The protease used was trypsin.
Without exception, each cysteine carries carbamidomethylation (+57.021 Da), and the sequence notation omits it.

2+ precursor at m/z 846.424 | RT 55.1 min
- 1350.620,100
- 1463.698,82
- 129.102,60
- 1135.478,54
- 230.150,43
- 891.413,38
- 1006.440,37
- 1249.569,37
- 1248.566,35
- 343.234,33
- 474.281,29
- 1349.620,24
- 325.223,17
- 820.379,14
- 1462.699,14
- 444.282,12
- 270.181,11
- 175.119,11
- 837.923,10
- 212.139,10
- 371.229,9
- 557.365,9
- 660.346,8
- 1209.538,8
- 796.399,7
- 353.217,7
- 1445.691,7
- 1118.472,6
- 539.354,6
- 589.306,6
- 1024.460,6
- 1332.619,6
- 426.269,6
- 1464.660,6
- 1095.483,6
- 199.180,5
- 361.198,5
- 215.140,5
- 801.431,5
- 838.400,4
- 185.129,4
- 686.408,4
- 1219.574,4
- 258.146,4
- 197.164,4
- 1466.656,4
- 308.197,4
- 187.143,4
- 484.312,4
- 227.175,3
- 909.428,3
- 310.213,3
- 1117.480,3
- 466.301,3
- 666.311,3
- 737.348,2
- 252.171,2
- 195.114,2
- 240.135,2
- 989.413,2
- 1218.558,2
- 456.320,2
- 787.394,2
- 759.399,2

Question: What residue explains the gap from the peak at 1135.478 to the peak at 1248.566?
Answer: The step is 113.088; leucine or isoleucine (L/I) has residue mass 113.084 and matches it.

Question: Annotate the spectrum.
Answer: 175.119 y1; 361.198 y2; 474.281 y3; 589.306 y4; 660.346 y5; 820.379 y6; 891.413 y7; 1006.440 y8; 1135.478 y9; 1248.566 y10; 1349.620 y11; 1462.699 y12; 230.150 b2; 343.234 b3; 444.282 b4; 557.365 b5; 686.408 b6; 801.431 b7; 1218.558 b11; 989.413 y8-17; 1117.480 y9-18; 666.311 y11-18^2; 787.394 y13-17^2; 212.139 b2-18; 325.223 b3-18; 426.269 b4-18; 539.354 b5-18; 187.143 LT-28 internal; 215.140 LT internal; 456.320 KLTL internal; 1249.569 y10+i

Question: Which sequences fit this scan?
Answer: {"TKLTLEDACADLWR": "99%"}
Another precursor seems to contribute: ILGSLNADATAFEDQK (2+), giving 227.175 b2; 371.229 b4; 484.312 b5; 737.348 y6; 909.428 y8; 1024.460 y9; 1209.538 y11